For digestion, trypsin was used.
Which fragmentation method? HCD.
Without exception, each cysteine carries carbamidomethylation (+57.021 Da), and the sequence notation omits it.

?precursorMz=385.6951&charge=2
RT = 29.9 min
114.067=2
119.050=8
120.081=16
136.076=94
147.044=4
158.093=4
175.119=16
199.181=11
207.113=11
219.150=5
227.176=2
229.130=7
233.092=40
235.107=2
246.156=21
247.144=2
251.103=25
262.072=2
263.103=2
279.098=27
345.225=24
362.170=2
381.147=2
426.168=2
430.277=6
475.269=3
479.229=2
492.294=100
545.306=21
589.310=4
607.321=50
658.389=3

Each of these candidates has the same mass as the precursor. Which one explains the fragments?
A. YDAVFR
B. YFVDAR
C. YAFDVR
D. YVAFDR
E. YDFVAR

The peptide is YDFVAR (E). Matched b and y ions: 4 for A, 3 for B, 3 for C, 2 for D and 7 for E.

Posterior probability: 0.99
Fragment annotation: 120.081 -> Imm-F | 136.076 -> Imm-Y | 158.093 -> y1-17 | 175.119 -> y1 | 219.150 -> int. FV-28 | 229.130 -> y2-17 | 235.107 -> int. DF-28 | 246.156 -> y2 | 247.144 -> int. FV | 251.103 -> a2 | 263.103 -> int. DF | 279.098 -> b2 | 345.225 -> y3 | 362.170 -> int. DFV | 426.168 -> b3 | 475.269 -> y4-17 | 492.294 -> y4 | 589.310 -> y5-18 | 607.321 -> y5